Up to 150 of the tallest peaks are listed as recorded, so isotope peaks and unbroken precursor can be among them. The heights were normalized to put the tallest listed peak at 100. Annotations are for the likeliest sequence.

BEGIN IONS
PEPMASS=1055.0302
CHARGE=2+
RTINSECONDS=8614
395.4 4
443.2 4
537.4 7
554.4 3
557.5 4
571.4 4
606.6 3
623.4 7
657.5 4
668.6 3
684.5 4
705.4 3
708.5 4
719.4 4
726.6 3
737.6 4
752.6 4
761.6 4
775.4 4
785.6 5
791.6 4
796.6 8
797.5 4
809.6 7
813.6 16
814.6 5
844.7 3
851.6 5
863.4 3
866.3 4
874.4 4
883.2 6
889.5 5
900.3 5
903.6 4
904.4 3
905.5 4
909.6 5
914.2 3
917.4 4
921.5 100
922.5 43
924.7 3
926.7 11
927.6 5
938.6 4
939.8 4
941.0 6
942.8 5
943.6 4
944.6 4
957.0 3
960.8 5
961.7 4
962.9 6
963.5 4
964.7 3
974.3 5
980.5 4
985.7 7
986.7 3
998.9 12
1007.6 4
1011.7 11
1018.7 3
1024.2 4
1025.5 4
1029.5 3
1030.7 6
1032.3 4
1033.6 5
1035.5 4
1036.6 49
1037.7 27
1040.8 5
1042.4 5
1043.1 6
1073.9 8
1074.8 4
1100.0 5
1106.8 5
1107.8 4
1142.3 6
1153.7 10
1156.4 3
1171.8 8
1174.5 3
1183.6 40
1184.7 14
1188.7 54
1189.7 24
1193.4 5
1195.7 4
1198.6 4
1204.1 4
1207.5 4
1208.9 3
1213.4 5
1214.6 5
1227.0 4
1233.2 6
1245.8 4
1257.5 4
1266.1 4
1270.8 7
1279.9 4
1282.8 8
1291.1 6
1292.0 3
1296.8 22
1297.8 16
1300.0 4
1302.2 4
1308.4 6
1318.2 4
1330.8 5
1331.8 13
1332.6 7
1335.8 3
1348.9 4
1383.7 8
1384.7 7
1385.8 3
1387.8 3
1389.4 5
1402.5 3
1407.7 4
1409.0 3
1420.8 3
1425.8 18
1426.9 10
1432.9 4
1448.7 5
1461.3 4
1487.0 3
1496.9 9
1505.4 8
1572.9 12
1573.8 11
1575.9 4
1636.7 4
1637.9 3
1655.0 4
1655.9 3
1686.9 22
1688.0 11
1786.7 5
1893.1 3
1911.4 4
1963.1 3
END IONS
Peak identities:
mz,ion
623.4,y5
921.5,y8 +PSN
1036.6,y9 +D
1183.6,y10 +F
1296.8,y11 +L
1425.8,y12 +E
1572.9,y13 +F
1686.9,y14 +N
998.9,y17(2+) +PLV
684.5,b6
813.6,b7 +E
926.7,b8 +L
1073.9,b9 +F
1188.7,b10 +D
1487.0,b13 +PSN
1963.1,b17
719.4,y6-H2O
1018.7,y9-H2O
1407.7,y12-H2O
796.6,b7-NH3
909.6,b8-NH3
1171.8,b10-NH3
395.4,a4
785.6,a7
797.5,b7-NH3 M+1
814.6,b7 M+1
922.5,y8 M+1
927.6,b8 M+1
1037.7,y9 M+1
1074.8,b9 M+1
1184.7,y10 M+1
1189.7,b10 M+1
1297.8,y11 M+1
1426.9,y12 M+1
1573.8,y13 M+1
1688.0,y14 M+1
Best hit: LPLVNFELFDPSNFEEAK
Assignment confidence: 0.99
Other possibilities: none in contention
PTMs: none
Molecular formula: C99H145N21O30
Mass error: -0.4 ppm
Share of listed intensity explained: 53%
Backbone bonds with an ion: 10 of 17
Protein match: Uncharacterized protein (NWMN_0226, A0A0H3KAC4)
Protein's organism: Staphylococcus aureus
Measured neutral mass: 2108.046 Da

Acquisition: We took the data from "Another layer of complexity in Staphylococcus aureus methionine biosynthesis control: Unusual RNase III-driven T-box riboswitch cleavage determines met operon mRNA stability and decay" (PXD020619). The sample material stems from Staphylococcus aureus subsp. aureus str. Newman. Digestion enzyme: trypsin. How were the ions fragmented? By CID. Low-resolution MS/MS; allow 0.5 m/z on fragment masses.